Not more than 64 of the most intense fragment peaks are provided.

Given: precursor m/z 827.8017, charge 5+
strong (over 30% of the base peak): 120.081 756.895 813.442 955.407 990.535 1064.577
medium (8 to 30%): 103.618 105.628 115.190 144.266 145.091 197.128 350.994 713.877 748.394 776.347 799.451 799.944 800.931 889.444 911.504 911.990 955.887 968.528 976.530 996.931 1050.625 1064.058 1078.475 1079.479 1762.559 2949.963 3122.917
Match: EILRPVNRFEGNSIPVSAFVDNEDGTYM[Oxidation]AGSSAYEKR
Confidence: about even, 60%
Not ruled out: another sequence or form - about even, 40%
Fragment assignments:
- 776.35: y14++
- 955.41: y17++
- 1078.48: y19++
- 756.90: b13++
- 813.44: b14++
- 911.50: b16++
- 990.54: b18++
- 1064.06: b19++
- 748.39: b13-NH3++
- 197.13: internal PV
- 120.08: immonium F

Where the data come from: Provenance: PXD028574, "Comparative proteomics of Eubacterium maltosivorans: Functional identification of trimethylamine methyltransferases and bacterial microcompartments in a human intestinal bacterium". Source organism: Eubacterium maltosivorans. Experimental condition: material: cells; medium: basal medium with 2.5 g/L peptone and 2.5 g/L yeast extract; treatment: carnitine; dose: 20 mM; time: late exponential phase. For digestion, trypsin was used. Note that the data were acquired on Orbitrap Exploris 480 with HCD fragmentation.